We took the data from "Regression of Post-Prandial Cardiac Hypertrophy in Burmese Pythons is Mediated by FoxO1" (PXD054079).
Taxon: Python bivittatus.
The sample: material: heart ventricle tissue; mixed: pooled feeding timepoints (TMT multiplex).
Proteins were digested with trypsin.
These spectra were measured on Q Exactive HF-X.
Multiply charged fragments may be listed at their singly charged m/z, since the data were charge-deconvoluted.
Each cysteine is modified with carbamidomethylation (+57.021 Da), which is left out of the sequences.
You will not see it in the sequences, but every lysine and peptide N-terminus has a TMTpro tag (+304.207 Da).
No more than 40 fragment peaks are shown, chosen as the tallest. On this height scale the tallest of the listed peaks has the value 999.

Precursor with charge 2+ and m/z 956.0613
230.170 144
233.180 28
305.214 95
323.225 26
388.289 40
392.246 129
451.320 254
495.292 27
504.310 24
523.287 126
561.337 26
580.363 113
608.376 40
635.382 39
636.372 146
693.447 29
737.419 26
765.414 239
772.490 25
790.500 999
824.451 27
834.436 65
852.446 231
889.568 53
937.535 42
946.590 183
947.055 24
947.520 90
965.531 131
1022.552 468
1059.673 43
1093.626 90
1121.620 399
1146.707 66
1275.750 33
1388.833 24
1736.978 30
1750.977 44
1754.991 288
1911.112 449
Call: SMLESIGVPLEK [0.99]
Chemical formula: C73[13C]14H149N15[15N]4O25S
Theoretical neutral mass: 1910.1044 Da
Precursor error: +1.9 ppm
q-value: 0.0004
Species: Python bivittatus
Observed mass: 1910.108 Da
Residues whose order the peaks leave open: none
Peak labels:
305.214	whole tag
392.246	b1
451.320	y1
495.292	a2
523.287	b2
580.363	y2
608.376	a3
636.372	b3
693.447	y3
737.419	a4
765.414	b4
772.490	y4-H2O
790.500	y4
824.451	a5
834.436	b5-H2O
852.446	b5
889.568	y5
937.535	a6
946.590	y6
947.055	precursor-H2O^2
947.520	b6-H2O
965.531	b6
1022.552	b7
1059.673	y7
1093.626	a8
1121.620	b8
1146.707	y8
1275.750	y9
1388.833	y10
1911.112	precursor